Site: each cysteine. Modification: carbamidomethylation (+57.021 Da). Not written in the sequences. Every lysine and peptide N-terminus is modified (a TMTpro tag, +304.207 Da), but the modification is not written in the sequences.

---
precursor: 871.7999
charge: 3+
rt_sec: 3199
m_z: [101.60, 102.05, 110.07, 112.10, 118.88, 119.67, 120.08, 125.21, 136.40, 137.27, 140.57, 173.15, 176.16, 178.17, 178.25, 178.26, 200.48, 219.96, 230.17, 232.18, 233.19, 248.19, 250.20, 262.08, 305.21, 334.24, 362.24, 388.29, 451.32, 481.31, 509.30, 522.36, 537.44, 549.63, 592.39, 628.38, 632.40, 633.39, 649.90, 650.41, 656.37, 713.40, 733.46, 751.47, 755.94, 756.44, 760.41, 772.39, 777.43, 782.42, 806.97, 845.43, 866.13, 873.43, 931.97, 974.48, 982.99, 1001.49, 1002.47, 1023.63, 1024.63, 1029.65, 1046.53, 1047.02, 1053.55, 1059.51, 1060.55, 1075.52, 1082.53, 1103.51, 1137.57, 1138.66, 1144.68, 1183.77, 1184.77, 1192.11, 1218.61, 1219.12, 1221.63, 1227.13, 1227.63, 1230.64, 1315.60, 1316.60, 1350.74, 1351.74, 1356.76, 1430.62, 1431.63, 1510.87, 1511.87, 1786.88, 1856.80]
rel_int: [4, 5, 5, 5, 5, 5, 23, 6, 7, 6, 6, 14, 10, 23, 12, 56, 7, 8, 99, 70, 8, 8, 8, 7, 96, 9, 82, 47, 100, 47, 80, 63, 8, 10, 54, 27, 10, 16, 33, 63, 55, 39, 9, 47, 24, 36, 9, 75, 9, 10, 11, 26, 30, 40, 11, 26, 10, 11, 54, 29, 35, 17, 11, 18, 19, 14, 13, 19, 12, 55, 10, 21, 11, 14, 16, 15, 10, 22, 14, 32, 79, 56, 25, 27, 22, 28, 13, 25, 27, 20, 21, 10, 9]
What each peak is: {"Imm-E": 102.05, "Imm-F": 120.08, "intact tag": 305.21, "a(1)": 334.24, "b(1)": 362.24, "y(1)": 451.32, "a(2)": 481.31, "b(2)": 509.30, "y(2)": 522.36, "y(5)²⁺": 592.39, "a(3)": 628.38, "y(3)-NH3": 633.39, "y(6)²⁺": 649.90, "y(3)": 650.41, "b(3)": 656.37, "b(4)": 713.40, "y(4)-H2O": 733.46, "y(4)": 751.47, "y(8)²⁺": 755.94, "y(8)²⁺ isotope": 756.44, "PDDK internal": 760.41, "a(5)": 845.43, "prec-NH3³⁺": 866.13, "b(5)": 873.43, "b(11)²⁺": 931.97, "a(6)": 974.48, "b(6)": 1002.47, "b(13)²⁺": 1046.53, "b(13)²⁺ isotope": 1047.02, "a(7)": 1075.52, "b(7)": 1103.51, "y(5)": 1183.77, "y(5) isotope": 1184.77, "b(9)": 1315.60, "b(9) isotope": 1316.60, "b(10)": 1430.62, "b(10) isotope": 1431.63, "y(8)": 1510.87, "y(8) isotope": 1511.87}
Candidate sequences:
  GFFGCETPDDKTQAK, 99%
Mass error: +2.0 ppm
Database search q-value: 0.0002
Observed mass: 2612.378 Da

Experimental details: The biological material was derived from Mus musculus. Sample conditions: material: heart. Proteins were proteolysed with trypsin. How were the spectra acquired? On Orbitrap Fusion Lumos, using HCD.